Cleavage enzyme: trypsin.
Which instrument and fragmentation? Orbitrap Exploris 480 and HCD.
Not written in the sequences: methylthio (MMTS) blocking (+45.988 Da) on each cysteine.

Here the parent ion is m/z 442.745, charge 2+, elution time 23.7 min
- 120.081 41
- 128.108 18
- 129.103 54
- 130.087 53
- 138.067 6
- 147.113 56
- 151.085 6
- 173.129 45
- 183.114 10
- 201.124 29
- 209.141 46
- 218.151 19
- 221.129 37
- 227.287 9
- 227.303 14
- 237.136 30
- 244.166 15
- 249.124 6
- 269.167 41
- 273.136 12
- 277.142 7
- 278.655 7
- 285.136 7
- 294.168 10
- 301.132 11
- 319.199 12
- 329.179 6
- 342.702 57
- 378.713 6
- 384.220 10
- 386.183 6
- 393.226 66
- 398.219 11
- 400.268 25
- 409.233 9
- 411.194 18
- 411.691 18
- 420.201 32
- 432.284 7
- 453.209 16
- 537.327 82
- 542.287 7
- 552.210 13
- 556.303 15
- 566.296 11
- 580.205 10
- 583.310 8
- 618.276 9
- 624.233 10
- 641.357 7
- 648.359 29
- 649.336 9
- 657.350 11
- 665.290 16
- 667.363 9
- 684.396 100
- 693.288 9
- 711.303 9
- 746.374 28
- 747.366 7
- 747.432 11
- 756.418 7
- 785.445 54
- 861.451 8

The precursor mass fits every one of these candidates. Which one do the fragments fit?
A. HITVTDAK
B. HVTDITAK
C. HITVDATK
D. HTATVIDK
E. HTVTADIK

Pick B, HVTDITAK. Matched b and y ions stand at 3 for A, 9 for B, 4 for C, 3 for D and 2 for E.

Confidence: 0.99
Annotation: 147.113: y1 +K, 218.151: y2 +A, 319.199: y3 +T, 432.284: y4 +I, 648.359: y6 +TD, 747.432: y7 +V, 237.136: b2 +HV, 453.209: b4 +TD, 566.296: b5 +I, 129.103: y1-H2O, 130.087: y1-NH3, 201.124: y2-NH3, 649.336: b6-H2O, 209.141: a2